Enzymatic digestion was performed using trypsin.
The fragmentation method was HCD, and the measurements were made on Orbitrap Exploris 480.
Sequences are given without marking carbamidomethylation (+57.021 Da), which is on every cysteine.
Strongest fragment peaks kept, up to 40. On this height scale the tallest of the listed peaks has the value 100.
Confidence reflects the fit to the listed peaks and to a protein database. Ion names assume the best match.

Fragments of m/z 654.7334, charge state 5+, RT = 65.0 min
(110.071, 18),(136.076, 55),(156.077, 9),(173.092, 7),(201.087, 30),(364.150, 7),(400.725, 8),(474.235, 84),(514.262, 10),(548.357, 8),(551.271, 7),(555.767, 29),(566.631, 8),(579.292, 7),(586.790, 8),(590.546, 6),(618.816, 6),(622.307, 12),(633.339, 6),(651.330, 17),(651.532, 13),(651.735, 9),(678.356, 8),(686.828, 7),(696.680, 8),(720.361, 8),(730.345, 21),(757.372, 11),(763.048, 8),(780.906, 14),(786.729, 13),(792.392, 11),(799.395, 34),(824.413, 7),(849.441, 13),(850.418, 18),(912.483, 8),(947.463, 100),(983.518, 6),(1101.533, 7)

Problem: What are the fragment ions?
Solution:
y4: 548.357
y6 2+: 400.725
y9: 1101.533
y9 2+: 551.271
y10 2+: 586.790
y11 2+: 622.307
y12 2+: 686.828
y13 2+: 730.345
y18 3+: 696.680
y19 3+: 720.361
y20 3+: 763.048
y21 3+: 786.729
y22 3+: 824.413
b4: 514.262
b7: 799.395
b8: 912.483
b9: 983.518
b14 2+: 780.906
b15 2+: 849.441
b15 3+: 566.631
b17 3+: 633.339
prec-NH3 5+: 651.330
H immonium: 110.071
prec-NH3 5+ isotope: 651.532
prec-NH3 5+ 2nd isotope: 651.735

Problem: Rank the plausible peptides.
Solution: RVEELGDLAQAHIQHLSEAAGEDDHFLIR
Estimated probability: 99%
Alternative assignments: -

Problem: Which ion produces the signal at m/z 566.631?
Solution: m/z 566.631: b15 3+, the first 15 residues (RVEELGDLAQAHIQH), charge 3+.